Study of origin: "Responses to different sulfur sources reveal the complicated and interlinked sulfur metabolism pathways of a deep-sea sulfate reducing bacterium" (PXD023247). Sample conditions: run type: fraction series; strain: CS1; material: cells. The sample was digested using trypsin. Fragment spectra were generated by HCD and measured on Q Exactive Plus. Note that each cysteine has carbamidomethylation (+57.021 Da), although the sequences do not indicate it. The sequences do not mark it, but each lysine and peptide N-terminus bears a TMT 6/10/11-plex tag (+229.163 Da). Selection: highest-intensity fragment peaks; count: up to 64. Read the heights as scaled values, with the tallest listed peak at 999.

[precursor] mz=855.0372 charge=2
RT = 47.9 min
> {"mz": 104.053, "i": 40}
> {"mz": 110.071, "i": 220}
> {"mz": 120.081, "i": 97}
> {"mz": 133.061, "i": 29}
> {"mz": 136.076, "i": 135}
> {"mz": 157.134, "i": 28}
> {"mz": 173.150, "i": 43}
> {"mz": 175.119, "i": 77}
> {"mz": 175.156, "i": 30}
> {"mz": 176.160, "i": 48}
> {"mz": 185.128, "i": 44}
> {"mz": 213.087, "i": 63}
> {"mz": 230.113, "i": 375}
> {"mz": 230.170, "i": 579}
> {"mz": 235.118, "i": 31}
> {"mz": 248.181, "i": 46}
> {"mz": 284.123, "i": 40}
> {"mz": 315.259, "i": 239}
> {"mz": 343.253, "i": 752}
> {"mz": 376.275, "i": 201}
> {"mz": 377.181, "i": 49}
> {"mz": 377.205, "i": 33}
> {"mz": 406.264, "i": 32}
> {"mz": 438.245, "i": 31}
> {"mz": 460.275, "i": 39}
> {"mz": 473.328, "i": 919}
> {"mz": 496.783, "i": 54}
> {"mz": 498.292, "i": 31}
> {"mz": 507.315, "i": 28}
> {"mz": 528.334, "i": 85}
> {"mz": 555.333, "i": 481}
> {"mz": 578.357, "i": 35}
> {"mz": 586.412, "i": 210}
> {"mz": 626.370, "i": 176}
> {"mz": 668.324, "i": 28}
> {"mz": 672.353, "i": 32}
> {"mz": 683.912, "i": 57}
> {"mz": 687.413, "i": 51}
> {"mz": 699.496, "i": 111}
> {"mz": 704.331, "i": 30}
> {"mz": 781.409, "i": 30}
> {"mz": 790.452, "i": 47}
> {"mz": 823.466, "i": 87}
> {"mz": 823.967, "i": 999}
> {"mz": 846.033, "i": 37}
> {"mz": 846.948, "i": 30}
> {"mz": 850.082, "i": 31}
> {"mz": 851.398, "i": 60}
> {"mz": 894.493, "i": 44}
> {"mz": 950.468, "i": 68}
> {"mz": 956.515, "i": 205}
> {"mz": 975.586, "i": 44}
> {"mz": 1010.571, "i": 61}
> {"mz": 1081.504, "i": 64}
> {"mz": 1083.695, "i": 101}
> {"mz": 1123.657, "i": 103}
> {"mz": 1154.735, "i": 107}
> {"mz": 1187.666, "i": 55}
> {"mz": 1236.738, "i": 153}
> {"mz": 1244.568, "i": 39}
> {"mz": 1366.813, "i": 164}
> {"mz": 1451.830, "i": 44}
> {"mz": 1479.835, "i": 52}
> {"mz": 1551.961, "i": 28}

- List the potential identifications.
  LPDAPSTVILPK
Match confidence: 99%

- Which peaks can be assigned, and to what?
  PD internal (213.087), intact tag (230.170), PDA internal (284.123), a1 (315.259), b1 (343.253), y1 (376.275), y2 (473.328), PSTVI internal (498.292), b3 (555.333), y3 (586.412), b4 (626.370), y11²⁺ (683.912), y4 (699.496), precursor-H2O²⁺ (846.033), b8 (1010.571), y8 (1083.695), b9 (1123.657), y9 (1154.735), b10 (1236.738), y11 (1366.813)